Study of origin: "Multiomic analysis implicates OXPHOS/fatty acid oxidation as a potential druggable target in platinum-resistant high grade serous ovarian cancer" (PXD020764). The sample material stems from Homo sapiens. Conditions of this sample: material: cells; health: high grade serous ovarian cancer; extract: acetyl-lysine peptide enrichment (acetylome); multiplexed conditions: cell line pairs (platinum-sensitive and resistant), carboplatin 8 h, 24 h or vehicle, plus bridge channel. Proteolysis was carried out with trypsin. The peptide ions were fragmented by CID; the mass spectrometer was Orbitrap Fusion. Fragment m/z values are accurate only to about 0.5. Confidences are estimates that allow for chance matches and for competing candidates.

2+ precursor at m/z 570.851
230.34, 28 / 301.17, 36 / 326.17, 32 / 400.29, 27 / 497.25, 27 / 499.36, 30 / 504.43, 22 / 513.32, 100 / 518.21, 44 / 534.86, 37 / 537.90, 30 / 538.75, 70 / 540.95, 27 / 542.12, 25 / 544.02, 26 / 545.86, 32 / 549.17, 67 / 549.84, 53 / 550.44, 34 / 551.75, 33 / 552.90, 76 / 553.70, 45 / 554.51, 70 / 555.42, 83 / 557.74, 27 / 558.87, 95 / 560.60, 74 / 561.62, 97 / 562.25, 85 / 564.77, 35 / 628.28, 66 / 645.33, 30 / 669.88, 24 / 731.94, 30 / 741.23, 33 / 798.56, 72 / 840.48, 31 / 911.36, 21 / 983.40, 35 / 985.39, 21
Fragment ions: 513.32 = y4, 561.62 = parent-18^2, 798.56 = b5, 628.28 = b4, 301.17 = b1, 741.23 = y6, 840.48 = y7, 499.36 = b3, 400.29 = b2
Peptide call: [+229.1629]-AVVEK[+42.0106]PAR (99%)
PTMs: a TMT 6/10/11-plex tag on the N-terminus and acetylation on K5
Formula: C48[13C]4H90N13[15N]O14
Matched intensity: 27%
Bonds covered: 5 of 7
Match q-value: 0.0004
Protein match: Pre-mRNA-splicing factor ATP-dependent RNA helicase DHX16 (DHX16, O60231)
Location: 74-81
Species: Homo sapiens
Precursor neutral mass: 1139.687 Da